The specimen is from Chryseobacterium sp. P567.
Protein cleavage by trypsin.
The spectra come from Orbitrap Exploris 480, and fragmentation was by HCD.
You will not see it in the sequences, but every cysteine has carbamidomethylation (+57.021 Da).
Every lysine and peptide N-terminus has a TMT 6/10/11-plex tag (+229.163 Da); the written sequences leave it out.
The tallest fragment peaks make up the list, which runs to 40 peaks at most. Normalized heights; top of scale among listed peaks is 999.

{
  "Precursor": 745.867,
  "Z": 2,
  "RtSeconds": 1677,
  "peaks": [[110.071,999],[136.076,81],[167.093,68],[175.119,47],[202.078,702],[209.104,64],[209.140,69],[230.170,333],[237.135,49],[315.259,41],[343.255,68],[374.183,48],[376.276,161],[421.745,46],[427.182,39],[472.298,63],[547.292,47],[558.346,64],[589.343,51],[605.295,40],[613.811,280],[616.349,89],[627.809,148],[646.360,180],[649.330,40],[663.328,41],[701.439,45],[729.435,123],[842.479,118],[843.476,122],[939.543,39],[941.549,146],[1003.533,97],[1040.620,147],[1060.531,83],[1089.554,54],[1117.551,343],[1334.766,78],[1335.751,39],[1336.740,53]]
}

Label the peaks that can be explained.
374.183	y3+ +HAF
343.255	b1+ +I
472.298	b2+ +E
616.349	b4+ +SG
729.435	b5+ +L
843.476	b6+ +N
1060.531	b8+ +CG
1117.551	b9+ +G
627.809	b10++ +H
663.328	b11++ +A
315.259	a1+
701.439	a5+
1089.554	a9+
209.104	int. HA
110.071	imm. H
230.170	cleaved tag

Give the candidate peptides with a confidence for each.
IESGLNCGGHAF [99%]

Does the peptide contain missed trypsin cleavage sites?
None.

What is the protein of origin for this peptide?
Uncharacterized protein (EG352_03820, A0AAD0YY54, Chryseobacterium indologenes), residues 249 to 260; the same sequence is also encoded elsewhere (other genes: 2).

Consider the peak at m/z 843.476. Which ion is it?
m/z: 843.476 | Ion: b6+ | Description: the first 6 residues (IESGLN), charge 1+

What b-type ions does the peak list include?
b1, b2, b4, b5, b6, b8, b9, b10 and b11.